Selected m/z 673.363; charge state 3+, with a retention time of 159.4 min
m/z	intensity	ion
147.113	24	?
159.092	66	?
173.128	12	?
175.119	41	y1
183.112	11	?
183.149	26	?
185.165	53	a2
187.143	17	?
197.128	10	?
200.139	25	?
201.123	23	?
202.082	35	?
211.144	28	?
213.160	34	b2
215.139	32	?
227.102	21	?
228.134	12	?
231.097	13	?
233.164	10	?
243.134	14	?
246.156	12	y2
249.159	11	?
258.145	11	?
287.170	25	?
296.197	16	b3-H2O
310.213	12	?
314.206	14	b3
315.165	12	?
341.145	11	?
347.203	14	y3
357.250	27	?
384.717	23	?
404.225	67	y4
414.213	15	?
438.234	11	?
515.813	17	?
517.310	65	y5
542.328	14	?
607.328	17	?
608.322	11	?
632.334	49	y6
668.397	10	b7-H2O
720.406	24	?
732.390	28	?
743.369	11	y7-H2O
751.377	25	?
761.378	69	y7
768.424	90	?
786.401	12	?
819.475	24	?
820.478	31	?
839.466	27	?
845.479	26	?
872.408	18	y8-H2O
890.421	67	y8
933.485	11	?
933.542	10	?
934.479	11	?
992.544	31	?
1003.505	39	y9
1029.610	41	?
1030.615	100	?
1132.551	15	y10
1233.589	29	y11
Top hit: LVTLSATVTELEEDLGTAR (firm)
Mods: none; Formula: C86H148N22O33; Calculated mass: 2017.0579 Da; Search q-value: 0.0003; Protein match: Liprin-alpha 4 (Ppfia4, B8QI36); Position in protein: 249-267; Protein's organism: Mus musculus; Neutral mass: 2017.067 Da; Order taken from the database: L1-V2, L4-V8

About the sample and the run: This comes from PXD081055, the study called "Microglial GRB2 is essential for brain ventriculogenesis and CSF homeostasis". Organism(s): Mus musculus. Experimental condition: material: whole brain; genotype: wild type (Grb2 fl/fl control). Cleavage enzyme: trypsin. Data were collected with HCD fragmentation on Q Exactive Plus.